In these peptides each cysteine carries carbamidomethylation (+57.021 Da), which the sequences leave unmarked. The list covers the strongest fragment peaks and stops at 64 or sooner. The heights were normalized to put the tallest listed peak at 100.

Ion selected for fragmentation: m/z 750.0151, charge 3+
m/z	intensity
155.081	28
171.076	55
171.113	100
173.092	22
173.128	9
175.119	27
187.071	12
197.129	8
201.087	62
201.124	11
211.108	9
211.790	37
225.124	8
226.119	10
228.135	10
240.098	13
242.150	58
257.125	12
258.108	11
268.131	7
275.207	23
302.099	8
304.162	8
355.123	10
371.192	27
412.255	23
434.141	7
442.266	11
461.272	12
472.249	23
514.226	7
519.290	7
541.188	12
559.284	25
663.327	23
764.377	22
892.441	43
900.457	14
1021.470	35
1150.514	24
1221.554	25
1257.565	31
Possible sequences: {"GLAEVQQDGEAEEGATSDGEKK": 0.99}
Mods: none
Calculated monoisotopic mass: 2247.0139 Da
Cleavages seen: 11 of 21
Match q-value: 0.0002
Measured neutral mass: 2247.023 Da
Stretches of unproven order: G1-L2, V5-E10, G14-A15, S17-D18, G19-E20
Explained peaks: 275.207 y2 | 461.272 y4 | 663.327 y6 | 764.377 y7 | 892.441 y9 | 1021.470 y10 | 1150.514 y11 | 1221.554 y12 | 171.113 b2 | 242.150 b3 | 371.192 b4 | 155.081 int. AT-18 | 173.092 int. AT | 187.071 int. GE | 201.087 int. AE | 228.135 int. VQ | 240.098 int. GEA-18 | 257.125 int. QQ | 258.108 int. GEA | 302.099 int. DGE

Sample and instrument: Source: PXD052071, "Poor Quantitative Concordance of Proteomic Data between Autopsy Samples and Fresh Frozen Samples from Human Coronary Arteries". Taxon: Homo sapiens. Sample details: material: left anterior descending coronary artery, distal segment. The proteins underwent trypsin digestion. The mass spectrometer used was Q Exactive HF, with HCD as the fragmentation method.